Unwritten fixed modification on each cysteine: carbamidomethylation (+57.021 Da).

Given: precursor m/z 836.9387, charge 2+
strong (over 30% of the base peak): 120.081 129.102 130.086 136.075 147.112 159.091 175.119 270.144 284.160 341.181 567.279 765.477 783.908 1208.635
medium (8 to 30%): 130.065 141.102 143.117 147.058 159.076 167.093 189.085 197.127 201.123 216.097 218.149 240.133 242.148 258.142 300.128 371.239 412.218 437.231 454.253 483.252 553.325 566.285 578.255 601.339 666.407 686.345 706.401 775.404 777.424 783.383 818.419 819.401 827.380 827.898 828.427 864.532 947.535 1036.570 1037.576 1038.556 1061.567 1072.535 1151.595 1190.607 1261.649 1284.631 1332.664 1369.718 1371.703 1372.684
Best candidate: [Formyl]-AAVAAAENGLAPTHPVR
P(correct): 0.85
Mods: formylation on the N-terminus | Chemical formula: C72H117N23O23 | Calculated mass: 1671.8693 Da | Mass error: -3.8 ppm | Matched intensity: 22% | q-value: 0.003 | Precursor neutral mass: 1671.863 Da | Residues the ladder does not order: A1-V3, G9-L10, P12-H14, P15-V16
What each peak is: 175.119 -> y1, 341.181 -> b4, 270.144 -> b3, 706.401 -> y6, 412.218 -> b5, 828.427 -> precursor-17^2, 1190.607 -> y11, 777.424 -> y7, 1261.649 -> y12, 1061.567 -> y10, 483.252 -> b6, 1284.631 -> b14-18, 242.148 -> a3, 371.239 -> y3, 947.535 -> y9

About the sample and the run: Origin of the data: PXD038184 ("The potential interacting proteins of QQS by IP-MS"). The biological material was derived from Arabidopsis thaliana. Conditions of this sample: material: anthers; time: flower stage 12-15; extract: immunoprecipitate. The sample was digested using trypsin. Tandem mass spectra were obtained on LTQ by means of HCD fragmentation.